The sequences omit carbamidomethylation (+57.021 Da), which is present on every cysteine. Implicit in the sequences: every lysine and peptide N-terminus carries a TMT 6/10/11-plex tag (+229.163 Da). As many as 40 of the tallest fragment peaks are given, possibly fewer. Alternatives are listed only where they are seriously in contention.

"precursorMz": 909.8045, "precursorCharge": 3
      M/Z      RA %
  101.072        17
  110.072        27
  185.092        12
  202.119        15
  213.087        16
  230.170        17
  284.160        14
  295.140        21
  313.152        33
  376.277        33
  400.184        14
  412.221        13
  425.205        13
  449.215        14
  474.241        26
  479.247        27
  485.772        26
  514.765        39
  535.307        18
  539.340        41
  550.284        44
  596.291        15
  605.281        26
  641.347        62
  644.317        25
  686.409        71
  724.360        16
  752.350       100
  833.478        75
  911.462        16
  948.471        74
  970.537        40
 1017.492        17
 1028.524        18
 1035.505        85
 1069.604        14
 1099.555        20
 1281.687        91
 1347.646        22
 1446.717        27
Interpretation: EDMFPVSPSQVPDVHFFYK (confidence 99%)
Mods: only the fixed ones; Error: +3.5 ppm; Share of listed intensity explained: 82%; Bonds covered: 13 of 18; Measured neutral mass: 2726.392 Da; Residues whose order the peaks leave open: E1-D2, P5-V6, P8-Q10, P12-D13
Fragment annotation:
376.28 y1
539.34 y2
686.41 y3
833.48 y4
970.54 y5
485.77 y5++
1069.60 y6
535.31 y6++
1281.69 y8
641.35 y8++
474.24 b2
605.28 b3
752.35 b4
948.47 b6
1035.51 b7
1347.65 b10
1446.72 b11
1017.49 b7-H2O
724.36 a4
185.09 internal SP
213.09 internal PD
284.16 internal PVS
295.14 internal PSQ-H2O
313.15 internal PSQ
400.18 internal SPSQ
412.22 internal PSQV
449.22 internal PDVH
101.07 imm Q
110.07 imm H
230.17 whole tag

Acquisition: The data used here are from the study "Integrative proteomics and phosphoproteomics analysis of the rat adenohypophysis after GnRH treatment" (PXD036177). The sample comes from Rattus norvegicus. Sample details: material: adenohypophysis; multiplexed conditions: negative control and GnRH (gonadorelin) treated. Digestion: trypsin. Instrument used: Q Exactive HF. Fragmentation used: HCD.